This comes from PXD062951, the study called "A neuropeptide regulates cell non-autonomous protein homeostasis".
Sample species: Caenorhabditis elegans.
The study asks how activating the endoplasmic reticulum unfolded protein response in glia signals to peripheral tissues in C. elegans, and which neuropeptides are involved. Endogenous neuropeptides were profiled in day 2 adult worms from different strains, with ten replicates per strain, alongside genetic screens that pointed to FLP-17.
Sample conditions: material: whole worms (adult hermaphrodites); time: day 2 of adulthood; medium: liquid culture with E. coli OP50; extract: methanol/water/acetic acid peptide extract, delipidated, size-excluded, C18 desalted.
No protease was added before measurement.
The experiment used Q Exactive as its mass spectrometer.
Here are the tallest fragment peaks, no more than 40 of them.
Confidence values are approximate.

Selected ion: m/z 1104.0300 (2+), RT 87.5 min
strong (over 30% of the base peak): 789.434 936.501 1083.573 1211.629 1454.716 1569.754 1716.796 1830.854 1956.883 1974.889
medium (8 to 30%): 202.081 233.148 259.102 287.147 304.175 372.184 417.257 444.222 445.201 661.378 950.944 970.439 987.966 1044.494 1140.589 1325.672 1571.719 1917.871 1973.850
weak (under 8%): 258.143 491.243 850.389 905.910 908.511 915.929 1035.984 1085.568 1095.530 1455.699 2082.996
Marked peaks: 233.15: y2 +LT | 491.24: y5 +NSG | 304.18: b2 +FR | 417.26: b3 +L | 661.38: b5 +PF | 789.43: b6 +Q | 936.50: b7 +F | 1083.57: b8 +F | 1140.59: b9 +G | 1211.63: b10 +A | 1325.67: b11 +N | 1454.72: b12 +E | 1569.75: b13 +D | 1716.80: b14 +F | 1830.85: b15 +N | 915.93: b15^2 | 1917.87: b16 +S | 1974.89: b17 +G | 1044.49: b18^2 +L | 287.15: b2-17 | 850.39: b14-17^2 | 1956.88: b17-18 | 1035.98: b18-17^2 | 908.51: a7 | 202.08: internal NS | 258.14: internal SGL | 259.10: internal NSG | 372.18: internal NSGL
Putative IDs:
* FRLPFQFFGANEDFNSGLT (almost certain)
Mods: none
Elemental formula: C104H143N25O29
Calculated monoisotopic mass: 2206.0484 Da
Backbone bonds with an ion: 16 of 18
Protein: FMRFamide-like neuropeptides 26 (flp-26, Q8MPY9)
Neutral mass: 2206.045 Da